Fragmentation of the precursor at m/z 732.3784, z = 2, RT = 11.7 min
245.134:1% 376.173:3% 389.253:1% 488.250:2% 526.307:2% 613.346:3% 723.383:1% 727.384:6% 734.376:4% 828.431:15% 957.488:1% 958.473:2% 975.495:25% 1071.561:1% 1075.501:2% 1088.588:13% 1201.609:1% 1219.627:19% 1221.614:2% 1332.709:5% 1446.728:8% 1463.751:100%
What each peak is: {"389.253": "y3 +TIR", "526.307": "y4 +H", "613.346": "y5 +S", "727.384": "y6 +N", "828.431": "y7 +T", "975.495": "y8 +F", "488.250": "y8^2+", "1088.588": "y9 +L", "1219.627": "y10 +M", "1332.709": "y11 +I", "245.134": "b2 +MI", "376.173": "b3 +M", "1075.501": "b9", "957.488": "y8-18", "958.473": "y8-17", "1071.561": "y9-17", "1201.609": "y10-18", "723.383": "prec-18^2+", "1463.751": "prec"}
ID: MIMLFTNSHTIR [high, 99%]
Mods: none; Precursor error: -0.2 ppm; Intensity explained: 94%; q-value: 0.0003; Source protein: Lysine--tRNA ligase, heat inducible (lysU, P0A8N6); Neutral mass: 1462.742 Da

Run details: Origin (species): Escherichia coli. Sample details: material: affinity-purified GFP-mCherry reporter protein; extract: trypsin and chymotrypsin digest. Proteolysis was carried out with trypsin. Note that the instrument was timsTOF Pro.